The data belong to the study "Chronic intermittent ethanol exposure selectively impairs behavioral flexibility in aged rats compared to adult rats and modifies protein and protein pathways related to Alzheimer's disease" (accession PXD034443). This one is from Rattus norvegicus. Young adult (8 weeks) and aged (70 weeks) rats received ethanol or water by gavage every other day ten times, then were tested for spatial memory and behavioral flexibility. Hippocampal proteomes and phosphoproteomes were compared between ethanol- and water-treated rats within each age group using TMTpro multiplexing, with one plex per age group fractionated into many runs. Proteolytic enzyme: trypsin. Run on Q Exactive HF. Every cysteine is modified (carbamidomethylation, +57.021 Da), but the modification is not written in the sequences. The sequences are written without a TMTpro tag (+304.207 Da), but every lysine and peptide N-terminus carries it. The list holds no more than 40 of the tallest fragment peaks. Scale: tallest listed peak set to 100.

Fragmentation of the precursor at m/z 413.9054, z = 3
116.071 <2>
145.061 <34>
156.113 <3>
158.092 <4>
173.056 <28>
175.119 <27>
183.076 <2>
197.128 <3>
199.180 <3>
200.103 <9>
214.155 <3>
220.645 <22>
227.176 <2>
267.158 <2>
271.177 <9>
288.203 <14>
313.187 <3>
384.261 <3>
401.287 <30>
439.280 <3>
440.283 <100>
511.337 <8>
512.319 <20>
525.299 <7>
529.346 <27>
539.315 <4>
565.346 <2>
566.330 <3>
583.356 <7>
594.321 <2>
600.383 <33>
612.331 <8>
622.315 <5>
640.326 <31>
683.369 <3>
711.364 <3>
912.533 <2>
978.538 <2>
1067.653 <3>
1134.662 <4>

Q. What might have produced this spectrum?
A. DGYAQILR
Assignment confidence: 0.99

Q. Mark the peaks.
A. y1+ = 175.119, y2+ = 288.203, y3+ = 401.287, y4+ = 529.346, y5+ = 600.383, b3+ = 640.326, b4+ = 711.364, y1-NH3+ = 158.092, y2-NH3+ = 271.177, y3-NH3+ = 384.261, y4-H2O+ = 511.337, y4-NH3+ = 512.319, y5-NH3+ = 583.356, b3-H2O+ = 622.315, a3+ = 612.331, a4+ = 683.369, internal-IL-CO = 199.180, internal-AQ = 200.103, internal-IL = 227.176, internal-AQI = 313.187

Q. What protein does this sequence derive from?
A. Aconitate hydratase, mitochondrial (Aco2, Q9ER34), residues 430 to 437.

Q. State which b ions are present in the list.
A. b3 and b4.

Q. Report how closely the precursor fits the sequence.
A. Theoretical m/z = 413.9054, thus error = 0.0 ppm.